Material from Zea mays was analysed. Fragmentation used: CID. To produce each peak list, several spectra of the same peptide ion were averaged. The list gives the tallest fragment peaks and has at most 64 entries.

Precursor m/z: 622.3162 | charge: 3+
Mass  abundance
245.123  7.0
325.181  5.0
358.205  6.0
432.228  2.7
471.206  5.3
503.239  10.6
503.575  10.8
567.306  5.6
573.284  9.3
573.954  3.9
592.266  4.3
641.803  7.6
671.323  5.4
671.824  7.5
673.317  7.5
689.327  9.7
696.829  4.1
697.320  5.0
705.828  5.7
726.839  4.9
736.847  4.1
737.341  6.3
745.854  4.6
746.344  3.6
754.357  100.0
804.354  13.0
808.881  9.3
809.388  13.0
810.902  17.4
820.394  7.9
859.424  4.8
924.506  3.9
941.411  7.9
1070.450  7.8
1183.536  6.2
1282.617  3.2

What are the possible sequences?
FPIPQVIEHDQEAWR
How sure: near certain, 99%
Runners-up: none found

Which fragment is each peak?
432.228 is y3; 689.327 is y5; 804.354 is y6; 941.411 is y7; 471.206 is y7^2; 1070.450 is y8; 1183.536 is y9; 592.266 is y9^2; 1282.617 is y10; 641.803 is y10^2; 705.828 is y11^2; 754.357 is y12^2; 503.239 is y12^3; 810.902 is y13^2; 859.424 is y14^2; 573.284 is y14^3; 245.123 is b2; 358.205 is b3; 924.506 is b8; 671.323 is y5-H2O; 696.829 is y11-H2O^2; 697.320 is y11-NH3^2; 745.854 is y12-NH3^2; 325.181 is int. PQV; 567.306 is int. PQVIE; 503.575 is y12^3 isotope; 746.344 is y12-NH3^2 isotope